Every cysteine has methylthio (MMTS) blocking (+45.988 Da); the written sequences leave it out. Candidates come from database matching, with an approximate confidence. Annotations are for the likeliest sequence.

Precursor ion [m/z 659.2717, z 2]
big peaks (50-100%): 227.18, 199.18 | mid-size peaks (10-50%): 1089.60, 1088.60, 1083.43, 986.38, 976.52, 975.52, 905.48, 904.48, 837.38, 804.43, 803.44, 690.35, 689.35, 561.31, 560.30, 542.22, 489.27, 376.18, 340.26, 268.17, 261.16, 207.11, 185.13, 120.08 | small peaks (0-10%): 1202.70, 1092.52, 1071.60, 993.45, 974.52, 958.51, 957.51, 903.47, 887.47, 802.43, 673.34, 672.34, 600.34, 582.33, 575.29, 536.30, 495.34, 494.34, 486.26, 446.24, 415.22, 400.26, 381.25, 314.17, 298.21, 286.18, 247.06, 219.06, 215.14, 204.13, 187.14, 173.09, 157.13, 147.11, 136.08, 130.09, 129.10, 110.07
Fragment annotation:
F immonium	120.08
y1-H2O	129.10
y1-NH3	130.09
y1	147.11
a2	207.11
y4	446.24
y9^2+	542.22
y5	575.29
y7	837.38
y8	986.38
y9	1083.43
Sequences that fit: {"SFPCFDEPAMK": "90%"}
Modifications: only the fixed ones | Theoretical neutral mass: 1316.5240 Da | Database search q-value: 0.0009 | Protein match: Aminopeptidase N (Anpep, P15684) | Measured neutral mass: 1316.529 Da | Order not shown by the fragments: S1-F2, F5-D6, P8-M10

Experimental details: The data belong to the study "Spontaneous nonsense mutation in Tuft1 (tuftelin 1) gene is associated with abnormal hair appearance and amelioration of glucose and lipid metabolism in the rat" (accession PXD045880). This one is from Rattus norvegicus. Sample conditions: strain: BXH6 recombinant inbred; material: liver; genotype: wild type. The protease used was trypsin. Instrument: Orbitrap Exploris 480; fragmentation: HCD.